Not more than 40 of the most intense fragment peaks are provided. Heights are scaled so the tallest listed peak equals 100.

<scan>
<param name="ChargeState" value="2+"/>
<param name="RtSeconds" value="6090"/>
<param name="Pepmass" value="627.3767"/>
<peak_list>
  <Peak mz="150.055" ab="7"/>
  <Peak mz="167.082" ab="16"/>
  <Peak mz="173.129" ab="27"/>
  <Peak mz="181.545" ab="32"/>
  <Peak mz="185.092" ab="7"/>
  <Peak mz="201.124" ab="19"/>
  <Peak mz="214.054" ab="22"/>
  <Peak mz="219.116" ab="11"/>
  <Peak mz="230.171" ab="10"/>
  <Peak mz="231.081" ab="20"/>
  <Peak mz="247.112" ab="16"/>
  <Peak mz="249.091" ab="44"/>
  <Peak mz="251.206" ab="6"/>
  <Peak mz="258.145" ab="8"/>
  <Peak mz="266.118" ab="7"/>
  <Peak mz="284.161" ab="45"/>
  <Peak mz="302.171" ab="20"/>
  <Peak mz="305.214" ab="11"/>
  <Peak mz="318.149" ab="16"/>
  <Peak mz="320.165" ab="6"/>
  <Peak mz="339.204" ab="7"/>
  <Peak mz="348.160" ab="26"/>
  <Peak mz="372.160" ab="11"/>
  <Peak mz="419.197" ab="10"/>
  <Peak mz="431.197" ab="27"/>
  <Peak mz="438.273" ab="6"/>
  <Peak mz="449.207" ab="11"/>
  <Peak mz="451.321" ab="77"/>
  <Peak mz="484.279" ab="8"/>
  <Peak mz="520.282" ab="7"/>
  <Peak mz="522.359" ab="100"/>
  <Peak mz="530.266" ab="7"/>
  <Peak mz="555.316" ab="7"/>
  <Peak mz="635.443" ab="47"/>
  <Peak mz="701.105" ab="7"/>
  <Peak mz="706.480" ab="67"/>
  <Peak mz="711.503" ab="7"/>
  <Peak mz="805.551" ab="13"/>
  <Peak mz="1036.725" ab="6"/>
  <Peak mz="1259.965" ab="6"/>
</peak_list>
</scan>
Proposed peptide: SLTM[+15.9949]VALAK[+304.2071]
Match probability: 99%
Modifications: oxidation on M4 and a TMTpro tag on K9
Monoisotopic mass: 1252.7385 Da
Precursor mass error: +0.2 ppm
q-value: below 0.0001
Organism: Mus musculus
Observed mass: 1252.739 Da
Residues the ladder does not order: S1-L2
Fragment ions: 451.321 -> y1, 522.359 -> y2, 635.443 -> y3, 706.480 -> y4, 805.551 -> y5, 201.124 -> b2, 302.171 -> b3, 449.207 -> b4, 284.161 -> b3-H2O, 431.197 -> b4-H2O, 484.279 -> b5-CH4SO, 530.266 -> b5-H2O, 555.316 -> b6-CH4SO, 173.129 -> a2, 219.116 -> int. M[+15.9949]V-CO, 231.081 -> int. TM[+15.9949]-H2O, 247.112 -> int. M[+15.9949]V, 249.091 -> int. TM[+15.9949], 318.149 -> int. M[+15.9949]VA, 348.160 -> int. TM[+15.9949]V, 419.197 -> int. TM[+15.9949]VA, 305.214 -> tag ion

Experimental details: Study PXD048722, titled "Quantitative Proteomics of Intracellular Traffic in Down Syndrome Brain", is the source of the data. Sample origin: Mus musculus. Recorded for this sample: strain: Ts65Dn x B6C3F1 offspring; material: cerebral cortex synaptic fraction; extract: Triton-insoluble synaptic fraction. The proteins underwent trypsin digestion. Instrument of acquisition: Orbitrap Fusion.